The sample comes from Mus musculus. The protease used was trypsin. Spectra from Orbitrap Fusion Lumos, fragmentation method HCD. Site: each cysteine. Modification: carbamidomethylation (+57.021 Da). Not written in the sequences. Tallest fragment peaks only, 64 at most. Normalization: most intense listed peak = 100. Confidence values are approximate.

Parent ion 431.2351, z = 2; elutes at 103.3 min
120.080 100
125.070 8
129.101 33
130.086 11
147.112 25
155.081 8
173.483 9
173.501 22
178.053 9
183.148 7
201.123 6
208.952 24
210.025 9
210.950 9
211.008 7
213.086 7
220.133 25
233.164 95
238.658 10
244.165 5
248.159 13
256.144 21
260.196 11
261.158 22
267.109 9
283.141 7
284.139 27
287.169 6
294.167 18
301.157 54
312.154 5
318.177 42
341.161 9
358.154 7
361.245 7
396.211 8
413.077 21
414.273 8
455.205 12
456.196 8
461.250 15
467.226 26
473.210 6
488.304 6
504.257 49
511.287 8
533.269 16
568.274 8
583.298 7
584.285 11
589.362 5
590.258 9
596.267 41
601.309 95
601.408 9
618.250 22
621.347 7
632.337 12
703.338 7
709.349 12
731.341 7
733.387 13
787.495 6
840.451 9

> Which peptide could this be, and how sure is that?
LFPWGNK - very strong

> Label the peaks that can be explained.
120.080 [imm F]; 129.101 [y1-H2O]; 130.086 [y1-NH3]; 147.112 [y1]; 233.164 [a2]; 256.144 [internal-PW-CO]; 261.158 [b2]; 284.139 [internal-PW]; 301.157 [y5++]; 318.177 [y3]; 341.161 [internal-PWG]; 455.205 [internal-PWGN]; 504.257 [y4]; 583.298 [b5-H2O]; 584.285 [y5-NH3]; 601.309 [b5]; 731.341 [y6-NH3]